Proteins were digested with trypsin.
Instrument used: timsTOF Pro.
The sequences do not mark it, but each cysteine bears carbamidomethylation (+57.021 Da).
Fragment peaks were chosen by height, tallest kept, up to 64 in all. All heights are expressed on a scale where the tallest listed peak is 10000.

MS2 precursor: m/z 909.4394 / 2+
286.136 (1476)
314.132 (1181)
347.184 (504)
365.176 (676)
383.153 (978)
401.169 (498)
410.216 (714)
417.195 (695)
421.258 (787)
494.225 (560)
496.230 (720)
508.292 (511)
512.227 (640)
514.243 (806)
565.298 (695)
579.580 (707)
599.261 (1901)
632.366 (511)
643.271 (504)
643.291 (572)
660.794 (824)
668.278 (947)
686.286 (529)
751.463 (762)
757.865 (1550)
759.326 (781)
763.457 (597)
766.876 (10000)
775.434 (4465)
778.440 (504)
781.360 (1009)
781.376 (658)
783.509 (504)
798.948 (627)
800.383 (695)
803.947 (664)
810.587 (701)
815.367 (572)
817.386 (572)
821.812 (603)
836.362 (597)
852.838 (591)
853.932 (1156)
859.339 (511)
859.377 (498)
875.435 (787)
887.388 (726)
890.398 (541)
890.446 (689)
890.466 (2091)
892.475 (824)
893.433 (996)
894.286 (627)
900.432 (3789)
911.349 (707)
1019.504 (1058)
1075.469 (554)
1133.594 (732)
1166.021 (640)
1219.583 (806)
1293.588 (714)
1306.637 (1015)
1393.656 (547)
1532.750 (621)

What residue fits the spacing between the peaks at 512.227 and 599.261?
The gap is 87.034, which matches serine (S), residue mass 87.032.

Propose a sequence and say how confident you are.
{"(ac)-AATPESSLEDPLGSFVR": "99%"}

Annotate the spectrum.
b3 at 286.136; int(PES) at 314.132; b4-H2O at 365.176; int(ESSL) at 417.195; y3 at 421.258; b5-H2O at 494.225; y4 at 508.292; b5 at 512.227; int(PESSL) at 514.243; y5 at 565.298; b6 at 599.261; b7-H2O at 668.278; b7 at 686.286; y14-H2O 2+ at 757.865; y14 2+ at 766.876; y7 at 775.434; b8-H2O at 781.376; y15 2+ at 817.386; y8 at 890.466; precursor-H2O 2+ at 900.432; y9 at 1019.504; y12 at 1306.637; y14 at 1532.750

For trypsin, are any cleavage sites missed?
None were missed.

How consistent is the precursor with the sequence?
Calculated m/z: 909.4494; error: -11.0 ppm.

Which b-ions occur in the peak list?
b3, b5, b6 and b7.

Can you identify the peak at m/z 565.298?
Ion: y5. m/z: 565.298. Corresponds to the last 5 residues (GSFVR), charge 1+.